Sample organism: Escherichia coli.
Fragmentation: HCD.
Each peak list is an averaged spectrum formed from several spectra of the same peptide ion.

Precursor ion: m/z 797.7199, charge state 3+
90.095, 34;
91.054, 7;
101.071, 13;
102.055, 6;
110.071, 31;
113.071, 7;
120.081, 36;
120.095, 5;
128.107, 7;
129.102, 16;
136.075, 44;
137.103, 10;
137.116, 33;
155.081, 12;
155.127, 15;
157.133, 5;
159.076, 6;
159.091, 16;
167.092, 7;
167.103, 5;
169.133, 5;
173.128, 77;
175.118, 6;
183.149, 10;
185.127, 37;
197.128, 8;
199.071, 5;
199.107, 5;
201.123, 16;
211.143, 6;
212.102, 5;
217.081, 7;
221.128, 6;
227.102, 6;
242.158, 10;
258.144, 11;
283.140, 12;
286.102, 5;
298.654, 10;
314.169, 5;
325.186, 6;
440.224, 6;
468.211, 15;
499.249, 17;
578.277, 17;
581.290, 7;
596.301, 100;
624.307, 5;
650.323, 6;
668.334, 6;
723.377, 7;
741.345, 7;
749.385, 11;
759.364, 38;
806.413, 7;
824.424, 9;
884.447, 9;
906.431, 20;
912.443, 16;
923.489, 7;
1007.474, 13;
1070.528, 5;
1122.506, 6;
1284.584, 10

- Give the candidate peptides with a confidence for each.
  SIGATTHVGVTASSDTFYPGQER(+10) (very high)

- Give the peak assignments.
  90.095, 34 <unknown>;
91.054, 7 <unknown>;
101.071, 13 <Q immonium>;
102.055, 6 <E immonium>;
110.071, 31 <H immonium>;
113.071, 7 <unknown>;
120.081, 36 <F immonium>;
120.095, 5 <unknown>;
128.107, 7 <unknown>;
129.102, 16 <unknown>;
136.075, 44 <Y immonium>;
137.103, 10 <unknown>;
137.116, 33 <unknown>;
155.081, 12 <int. PG>;
155.127, 15 <unknown>;
157.133, 5 <unknown>;
159.076, 6 <int. AS>;
159.091, 16 <unknown>;
167.092, 7 <unknown>;
167.103, 5 <unknown>;
169.133, 5 <unknown>;
173.128, 77 <a2>;
175.118, 6 <unknown>;
183.149, 10 <unknown>;
185.127, 37 <y1>;
197.128, 8 <unknown>;
199.071, 5 <int. DT-H2O>;
199.107, 5 <unknown>;
201.123, 16 <b2>;
211.143, 6 <unknown>;
212.102, 5 <unknown>;
217.081, 7 <int. DT>;
221.128, 6 <unknown>;
227.102, 6 <unknown>;
242.158, 10 <unknown>;
258.144, 11 <b3>;
283.140, 12 <int. PGQ>;
286.102, 5 <unknown>;
298.654, 10 <y5 2+>;
314.169, 5 <y2>;
325.186, 6 <unknown>;
440.224, 6 <unknown>;
468.211, 15 <unknown>;
499.249, 17 <y4>;
578.277, 17 <unknown>;
581.290, 7 <unknown>;
596.301, 100 <y5>;
624.307, 5 <unknown>;
650.323, 6 <b7-H2O>;
668.334, 6 <b7>;
723.377, 7 <unknown>;
741.345, 7 <unknown>;
749.385, 11 <b8-H2O>;
759.364, 38 <y6>;
806.413, 7 <b9-H2O>;
824.424, 9 <b9>;
884.447, 9 <unknown>;
906.431, 20 <y7>;
912.443, 16 <unknown>;
923.489, 7 <b10>;
1007.474, 13 <y8>;
1070.528, 5 <unknown>;
1122.506, 6 <y9>;
1284.584, 10 <unknown>

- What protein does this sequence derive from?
  Uridine phosphorylase (udp, P12758), residues 146 to 168.

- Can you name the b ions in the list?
  b2, b3, b7, b9 and b10.

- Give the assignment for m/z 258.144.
  The signal at m/z 258.144 is annotated b3: the first 3 residues (SIG), charge 1+.

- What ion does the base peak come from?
  m/z 596.301 is identified as y5, representing the last 5 residues (PGQER), charge 1+.